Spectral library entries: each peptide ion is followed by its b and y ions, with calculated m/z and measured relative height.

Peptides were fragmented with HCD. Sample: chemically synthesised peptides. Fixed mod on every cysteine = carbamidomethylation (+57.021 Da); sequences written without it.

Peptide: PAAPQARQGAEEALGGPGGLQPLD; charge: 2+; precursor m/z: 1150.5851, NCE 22
> [247.129 1] = y(2)
> [344.182 13] = y(3)
> [472.240 9] = y(4)
> [536.283 1] = b(6)
> [692.384 1] = b(7)
> [796.420 9] = y(8)
> [853.441 8] = y(9)
> [858.427 1] = b(19)++
> [910.463 21] = y(10)
> [914.969 7] = b(20)++
> [948.501 2] = b(10)
> [978.998 100] = b(21)++
> [1023.547 6] = y(11)
> [1027.524 4] = b(22)++
> [1031.022 18] = y(21)++
> [1066.540 12] = y(22)++
> [1077.544 3] = b(11)
> [1084.066 37] = b(23)++
> [1094.584 5] = y(12)
> [1206.586 5] = b(12)
> [1223.627 2] = y(13)
> [1277.623 5] = b(13)
> [1390.707 16] = b(14)
> [1447.729 4] = b(15)
> [1504.750 4] = b(16)

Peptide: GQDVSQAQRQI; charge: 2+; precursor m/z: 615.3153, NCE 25
> [132.102 1] = y(1)
> [186.087 34] = b(2)
> [260.160 6] = y(2)
> [301.114 58] = b(3)
> [400.183 23] = b(4)
> [415.728 2] = y(7)++
> [416.262 25] = y(3)
> [465.262 2] = y(8)++
> [485.739 5] = b(9)++
> [487.215 8] = b(5)
> [522.775 3] = y(9)++
> [544.320 24] = y(4)
> [549.768 17] = b(10)++
> [586.805 1] = y(10)++
> [686.310 6] = b(7)
> [743.416 24] = y(6)
> [814.369 5] = b(8)
> [830.448 100] = y(7)
> [929.516 20] = y(8)
> [970.470 12] = b(9)
> [1044.543 42] = y(9)
> [1098.529 2] = b(10)

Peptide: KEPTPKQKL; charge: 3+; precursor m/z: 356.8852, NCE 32
> [132.102 47] = y(1)
> [258.145 42] = b(2)
> [260.197 41] = y(2)
> [307.205 45] = y(5)++
> [388.255 25] = y(3)
> [405.229 19] = b(7)++
> [406.255 20] = y(7)++
> [456.245 12] = b(4)
> [516.350 42] = y(4)
> [553.298 9] = b(5)
> [613.403 100] = y(5)
> [681.393 12] = b(6)
> [714.451 14] = y(6)
> [809.452 16] = b(7)

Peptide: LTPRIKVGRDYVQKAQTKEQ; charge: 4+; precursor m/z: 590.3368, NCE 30
> [147.076 88] = y(1)
> [215.139 38] = b(2)
> [276.119 7] = y(2)
> [317.164 5] = y(5)++
> [352.682 16] = y(6)++
> [404.214 16] = y(3)
> [408.219 4] = y(10)+++
> [416.730 30] = y(7)++
> [505.262 55] = y(4)
> [509.632 10] = b(13)+++
> [511.335 6] = b(9)++
> [552.330 30] = b(14)+++
> [568.849 20] = b(10)++
> [576.009 79] = b(15)+++
> [618.695 14] = b(16)+++
> [633.320 57] = y(5)
> [650.380 14] = b(11)++
> [652.378 6] = b(17)+++
> [695.076 38] = b(18)+++
> [699.914 51] = b(12)++
> [704.357 81] = y(6)
> [715.403 52] = y(18)+++
> [738.090 65] = b(19)+++
> [763.944 100] = b(13)++
> [827.991 43] = b(14)++
> [832.452 17] = y(7)